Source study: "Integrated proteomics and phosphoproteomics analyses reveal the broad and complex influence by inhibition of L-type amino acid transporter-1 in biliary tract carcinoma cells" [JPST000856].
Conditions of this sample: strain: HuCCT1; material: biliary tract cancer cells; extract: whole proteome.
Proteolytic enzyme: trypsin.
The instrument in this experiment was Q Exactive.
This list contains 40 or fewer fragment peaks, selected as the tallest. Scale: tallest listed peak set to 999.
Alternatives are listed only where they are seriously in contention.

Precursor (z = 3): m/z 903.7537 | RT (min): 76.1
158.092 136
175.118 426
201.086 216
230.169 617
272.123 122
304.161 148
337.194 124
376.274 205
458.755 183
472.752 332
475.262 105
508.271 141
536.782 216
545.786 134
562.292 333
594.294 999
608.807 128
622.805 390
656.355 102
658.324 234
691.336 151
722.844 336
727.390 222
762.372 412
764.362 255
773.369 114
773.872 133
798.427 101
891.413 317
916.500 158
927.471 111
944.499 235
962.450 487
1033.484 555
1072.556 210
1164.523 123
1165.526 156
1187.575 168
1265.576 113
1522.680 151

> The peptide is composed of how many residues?
Its length is 25 residues.

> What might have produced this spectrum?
{"[TMT6plex]-ARSEAAEAGN[Deamidated]GAETMAAEAESAQTR": "secure, 99%"}

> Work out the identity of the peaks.
y1-NH3 at 158.092, y1 at 175.118, internal EA at 201.086, intact tag at 230.169, internal EAA at 272.123, b4 2+ at 337.194, b7 2+ at 472.752, y4 at 475.262, b8 2+ at 508.271, b9 2+ at 536.782, y5 at 562.292, b10 2+ at 594.294, b11 2+ at 622.805, b4-NH3 at 656.355, b12 2+ at 658.324, y6 at 691.336, b13 2+ at 722.844, b5-NH3 at 727.390, y7 at 762.372, b14-H2O 2+ at 764.362, b14 2+ at 773.369, b14 2+ M+1 at 773.872, b6-NH3 at 798.427, y8 at 891.413, a7 at 916.500, b7-NH3 at 927.471, b7 at 944.499, y9 at 962.450, y10 at 1033.484, b9 at 1072.556, y11 at 1164.523, y11 M+1 at 1165.526, b10 at 1187.575, y12 at 1265.576, y15 at 1522.680